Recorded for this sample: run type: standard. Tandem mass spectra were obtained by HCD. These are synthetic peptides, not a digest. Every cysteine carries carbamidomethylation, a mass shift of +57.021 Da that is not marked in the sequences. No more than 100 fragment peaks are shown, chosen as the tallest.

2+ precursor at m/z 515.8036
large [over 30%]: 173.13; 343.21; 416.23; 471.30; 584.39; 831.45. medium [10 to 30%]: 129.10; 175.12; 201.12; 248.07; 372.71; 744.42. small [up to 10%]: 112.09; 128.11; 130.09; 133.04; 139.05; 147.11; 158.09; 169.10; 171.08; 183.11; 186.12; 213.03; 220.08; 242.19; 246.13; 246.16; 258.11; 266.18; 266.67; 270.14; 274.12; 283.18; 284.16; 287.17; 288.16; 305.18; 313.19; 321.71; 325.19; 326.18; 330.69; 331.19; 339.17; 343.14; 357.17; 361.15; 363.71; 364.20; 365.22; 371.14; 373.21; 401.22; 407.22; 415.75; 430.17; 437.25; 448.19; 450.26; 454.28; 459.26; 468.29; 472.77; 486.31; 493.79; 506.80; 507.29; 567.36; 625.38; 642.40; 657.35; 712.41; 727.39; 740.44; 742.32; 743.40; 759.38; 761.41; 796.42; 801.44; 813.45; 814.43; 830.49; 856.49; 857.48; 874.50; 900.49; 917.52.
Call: ISTSPTLRR 0.98
Modified residues: none; Calculated mass: 1029.5931 Da; Precursor mass error: -0.4 ppm; Matched intensity: 32%
Fragment annotation: 112.09 imm R-NH3 | 158.09 y1-NH3 | 173.13 a2 | 175.12 y1 | 183.11 b2-H2O | 201.12 b2 | 284.16 b3-H2O | 313.19 y5-NH3++ | 321.71 y5++ | 365.22 y6++ | 415.75 y7++ | 450.26 y8-H2O++ | 459.26 y8++ | 468.29 internal-PTLR | 506.80 precursor-H2O++ | 507.29 precursor-NH3++ | 625.38 y5-NH3 | 642.40 y5 | 712.41 y6-NH3 | 813.45 y7-NH3 | 830.49 y7 | 856.49 b8 | 900.49 y8-NH3 | 917.52 y8
Likely interfering peptide: SISCLKPAR [z=2] - 246.16 y2 | 288.16 b3 | 343.21 y3 | 448.19 b4 | 471.30 y4 | 584.39 y5 | 744.42 y6 | 831.45 y7